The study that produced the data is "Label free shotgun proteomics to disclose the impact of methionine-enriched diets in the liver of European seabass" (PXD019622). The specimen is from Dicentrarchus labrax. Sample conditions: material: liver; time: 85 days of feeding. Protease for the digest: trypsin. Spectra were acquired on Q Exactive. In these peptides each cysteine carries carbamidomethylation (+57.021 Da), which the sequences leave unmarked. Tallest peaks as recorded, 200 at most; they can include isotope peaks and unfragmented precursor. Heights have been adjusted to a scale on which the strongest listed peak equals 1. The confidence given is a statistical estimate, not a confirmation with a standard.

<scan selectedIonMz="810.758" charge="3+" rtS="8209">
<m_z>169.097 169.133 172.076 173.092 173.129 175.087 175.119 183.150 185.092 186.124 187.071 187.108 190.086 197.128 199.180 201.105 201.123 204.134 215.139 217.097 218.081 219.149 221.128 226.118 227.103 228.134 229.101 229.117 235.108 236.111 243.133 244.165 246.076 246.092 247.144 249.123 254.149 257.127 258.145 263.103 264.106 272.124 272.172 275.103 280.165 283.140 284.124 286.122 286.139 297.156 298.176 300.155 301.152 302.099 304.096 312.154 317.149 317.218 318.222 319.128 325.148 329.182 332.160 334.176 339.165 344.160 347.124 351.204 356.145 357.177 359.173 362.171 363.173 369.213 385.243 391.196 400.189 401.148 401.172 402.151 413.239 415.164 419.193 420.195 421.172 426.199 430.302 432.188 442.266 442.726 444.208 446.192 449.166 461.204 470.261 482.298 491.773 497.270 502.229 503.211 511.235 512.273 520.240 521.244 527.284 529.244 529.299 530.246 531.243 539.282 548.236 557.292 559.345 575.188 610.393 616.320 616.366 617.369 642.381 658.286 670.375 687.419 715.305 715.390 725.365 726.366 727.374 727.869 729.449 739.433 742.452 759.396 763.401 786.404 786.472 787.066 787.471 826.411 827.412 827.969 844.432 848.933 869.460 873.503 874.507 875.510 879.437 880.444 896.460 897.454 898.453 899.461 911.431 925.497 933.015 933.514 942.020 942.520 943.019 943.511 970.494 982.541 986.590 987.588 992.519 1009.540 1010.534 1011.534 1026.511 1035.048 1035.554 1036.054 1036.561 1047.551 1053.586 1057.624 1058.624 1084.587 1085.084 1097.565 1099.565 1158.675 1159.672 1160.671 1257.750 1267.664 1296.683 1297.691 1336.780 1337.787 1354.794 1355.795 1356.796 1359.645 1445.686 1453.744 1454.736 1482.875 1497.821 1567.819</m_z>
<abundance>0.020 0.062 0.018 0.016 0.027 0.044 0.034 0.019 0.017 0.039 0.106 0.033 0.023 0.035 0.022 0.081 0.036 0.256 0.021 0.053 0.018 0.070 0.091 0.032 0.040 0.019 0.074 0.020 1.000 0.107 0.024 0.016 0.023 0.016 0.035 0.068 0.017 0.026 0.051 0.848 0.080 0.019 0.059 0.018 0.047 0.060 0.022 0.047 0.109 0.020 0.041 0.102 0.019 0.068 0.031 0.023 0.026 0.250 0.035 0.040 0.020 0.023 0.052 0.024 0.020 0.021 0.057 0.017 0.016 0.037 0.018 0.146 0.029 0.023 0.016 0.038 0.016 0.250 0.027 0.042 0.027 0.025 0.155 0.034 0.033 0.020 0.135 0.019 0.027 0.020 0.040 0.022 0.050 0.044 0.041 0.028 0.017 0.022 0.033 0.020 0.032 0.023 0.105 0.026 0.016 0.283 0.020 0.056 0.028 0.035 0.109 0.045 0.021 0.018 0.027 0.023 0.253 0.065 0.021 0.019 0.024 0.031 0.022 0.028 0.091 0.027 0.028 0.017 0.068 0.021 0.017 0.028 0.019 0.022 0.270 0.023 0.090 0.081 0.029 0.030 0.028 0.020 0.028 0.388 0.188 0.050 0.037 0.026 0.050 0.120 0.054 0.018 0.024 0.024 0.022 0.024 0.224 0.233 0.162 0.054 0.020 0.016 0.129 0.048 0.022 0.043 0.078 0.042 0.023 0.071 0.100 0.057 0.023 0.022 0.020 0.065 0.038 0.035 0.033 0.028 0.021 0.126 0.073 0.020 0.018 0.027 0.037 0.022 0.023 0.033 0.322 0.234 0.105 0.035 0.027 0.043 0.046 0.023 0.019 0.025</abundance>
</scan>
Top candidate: DFVGEPMGDKPVTALSGIGEILGK (99%)
Modifications: none; Monoisotopic mass: 2429.2512 Da; Share of listed intensity explained: 72%; Bond coverage: 18 of 23; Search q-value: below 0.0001; Species: Dicentrarchus labrax; Precursor neutral mass: 2429.252 Da; Stretches of unproven order: D1-F2, P6-M7, G8-K10, G23-K24
Fragment matches:
204.134	y2
317.218	y3
430.302	y4
559.345	y5
616.366	y6
729.449	y7
786.472	y8
873.503	y9
986.590	y10
1057.624	y11
1158.675	y12
1257.750	y13
1354.794	y14
827.969	y17++
942.020	y19++
1035.048	y21++
1084.587	y22++
263.103	b2
362.171	b3
419.193	b4
548.236	b5
186.124	y2-H2O
187.108	y2-NH3
1336.780	y14-H2O
933.015	y19-H2O++
344.160	b3-H2O
235.108	a2
334.176	a3
391.196	a4
520.240	a5
169.133	int PV-CO
173.092	int TA
173.129	int VT-CO
187.071	int GE
197.128	int PV
201.105	int PM-CO
201.123	int VT
215.139	int EI-CO
219.149	int FV-CO
227.103	int EP
228.134	int GIG
229.101	int PM
243.133	int EI
247.144	int FV
258.145	int LSG
280.165	int PVT-H2O
284.124	int GEP
286.122	int PMG
286.139	int VGE
298.176	int PVT
300.155	int IGE
301.152	int GDK
304.096	int MGD
329.182	int ALSG
357.177	int GIGE
369.213	int PVTA
385.243	int VTAL
401.148	int PMGD
413.239	int IGEI
415.164	int GEPM
432.188	int MGDK
482.298	int PVTAL
529.244	int PMGDK
236.111	a2 13C
264.106	b2 13C
318.222	y3 13C
363.173	b3 13C
402.151	int PMGD 13C
420.195	b4 13C
521.244	a5 13C
530.246	int PMGDK 13C
617.369	y6 13C
787.471	y8 13C
874.507	y9 13C
875.510	y9 13C2
933.514	y19-H2O++ 13C
942.520	y19++ 13C
943.019	y19++ 13C2
987.588	y10 13C
1035.554	y21++ 13C
1036.054	y21++ 13C2
1036.561	y21++ 13C3
1058.624	y11 13C
1085.084	y22++ 13C
1159.672	y12 13C
1160.671	y12 13C2
1337.787	y14-H2O 13C
1355.795	y14 13C
1356.796	y14 13C2